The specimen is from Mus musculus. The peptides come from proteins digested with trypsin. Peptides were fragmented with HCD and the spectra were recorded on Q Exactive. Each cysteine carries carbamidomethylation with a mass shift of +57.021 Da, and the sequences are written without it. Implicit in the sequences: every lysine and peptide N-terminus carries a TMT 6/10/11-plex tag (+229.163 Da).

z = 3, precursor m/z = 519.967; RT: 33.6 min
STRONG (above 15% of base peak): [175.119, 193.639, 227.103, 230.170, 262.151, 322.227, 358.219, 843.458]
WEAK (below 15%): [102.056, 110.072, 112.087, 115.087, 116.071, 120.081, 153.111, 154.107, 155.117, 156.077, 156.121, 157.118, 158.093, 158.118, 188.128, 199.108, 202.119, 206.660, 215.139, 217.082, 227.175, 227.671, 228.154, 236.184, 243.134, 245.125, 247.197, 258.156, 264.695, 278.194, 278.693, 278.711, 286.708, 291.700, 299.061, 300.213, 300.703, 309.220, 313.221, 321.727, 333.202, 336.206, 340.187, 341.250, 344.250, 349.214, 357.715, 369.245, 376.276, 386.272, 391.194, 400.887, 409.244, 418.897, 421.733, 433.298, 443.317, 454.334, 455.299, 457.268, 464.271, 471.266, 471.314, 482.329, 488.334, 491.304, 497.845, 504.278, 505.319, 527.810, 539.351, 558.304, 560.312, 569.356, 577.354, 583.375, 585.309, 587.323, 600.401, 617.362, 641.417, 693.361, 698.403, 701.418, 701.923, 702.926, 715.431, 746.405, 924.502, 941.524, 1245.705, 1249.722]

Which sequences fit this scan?
- RITDPEILESR | almost certain

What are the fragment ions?
E immonium 102.056; R-NH3 immonium 112.087; y1-NH3+ 158.093; y1+ 175.119; b1++ 193.639; int. PE-CO 199.108; int. IT 215.139; int. TD 217.082; int. PE 227.103; int. IL 227.175; whole tag 230.170; int. EI 243.134; y2-NH3+ 245.125; y2+ 262.151; b3-H2O++ 291.700; b3++ 300.703; int. PEI 340.187; b4-H2O++ 349.214; b4++ 358.219; b1+ 386.272; y3+ 391.194; b6++ 471.266; b2-NH3+ 482.329; y4+ 504.278; b7++ 527.810; b3-NH3+ 583.375; b3+ 600.401; y5+ 617.362; b4-NH3+ 698.403; b4+ 715.431; y6+ 746.405; y7+ 843.458; b6-NH3+ 924.502; b6+ 941.524

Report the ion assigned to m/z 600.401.
Peak at m/z 600.401, assigned b3+: the first 3 residues (RIT), charge 1+.

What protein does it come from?
5-oxoprolinase (Oplah, Q8K010), residues 1144 to 1154.

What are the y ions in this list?
y1, y2, y3, y4, y5, y6 and y7.

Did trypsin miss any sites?
1, C-terminal to R1.